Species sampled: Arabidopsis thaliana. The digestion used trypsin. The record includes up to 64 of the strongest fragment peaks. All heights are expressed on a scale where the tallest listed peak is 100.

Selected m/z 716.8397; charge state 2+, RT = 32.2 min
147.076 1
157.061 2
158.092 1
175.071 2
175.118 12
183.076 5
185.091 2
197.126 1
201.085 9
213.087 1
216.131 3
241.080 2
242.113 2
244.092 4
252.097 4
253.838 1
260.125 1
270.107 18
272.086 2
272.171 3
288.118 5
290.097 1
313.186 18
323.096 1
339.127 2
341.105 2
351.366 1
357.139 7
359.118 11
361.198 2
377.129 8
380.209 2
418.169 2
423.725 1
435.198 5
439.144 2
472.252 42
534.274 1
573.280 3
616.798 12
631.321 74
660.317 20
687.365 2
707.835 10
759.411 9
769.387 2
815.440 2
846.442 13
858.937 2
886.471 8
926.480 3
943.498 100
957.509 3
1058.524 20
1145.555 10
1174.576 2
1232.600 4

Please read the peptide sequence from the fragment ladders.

In neutral form, the 2+ precursor at m/z 716.8397 has a mass of 1431.665 Da.

y series, read from the C-terminus, starting from water plus a proton (19.018):
y1 175.118: +156.100 = R
y3 435.198: +260.080 = a gap that could be E + M
y4 534.274: +99.076 = V
y5 631.321: +97.047 = P
y6 759.411: +128.090 = K
y7 846.442: +87.031 = S
y8 943.498: +97.056 = P
y9 1058.524: +115.026 = D
y10 1145.555: +87.031 = S
y11 1232.600: +87.045 = S
Step from the last y ion to MH+: 200.07 = a gap that could be A + E, or C + P

b ladder, starting at 1.007 for a proton, read from the N-terminus:
b2 201.085: +200.078 = a gap that could be A + E, or C + P
b3 288.118: +87.033 = S

That gives [200.078 Da]SSDPSKPV[260.080 Da]R; these steps do not settle the rest.

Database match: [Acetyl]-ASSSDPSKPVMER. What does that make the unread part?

The gap of 200.078 is [Acetyl]-AS, calculated 200.080.
The gap of 260.080 is ME, calculated 260.083.
The whole peptide comes to 1431.666 Da, against 1431.665 measured.

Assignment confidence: 0.99
Ions assigned: y8 (943.50), y5 (631.32), y8^2 (472.25), y9 (1058.52), y12^2 (660.32), b3-H2O (270.11), int PSK (313.19), y7 (846.44), y1 (175.12), y11^2 (616.80), parent-H2O^2 (707.84), y10 (1145.56), y6 (759.41), b2 (201.09), int SSSD (377.13), b4-H2O (357.14), b3 (288.12), b2-H2O (183.08), y3 (435.20), y11 (1232.60), y10^2 (573.28), y8-NH3 (926.48), int SK (216.13), int PS (185.09), int SS-H2O (157.06), int SS (175.07), int SSD-H2O (272.09), y3-NH3 (418.17), y6^2 (380.21), y4 (534.27), y7^2 (423.73), a3 (260.13), int SSD (290.10), y1-NH3 (158.09), int PV (197.13), int DP (213.09), int SS-CO (147.08)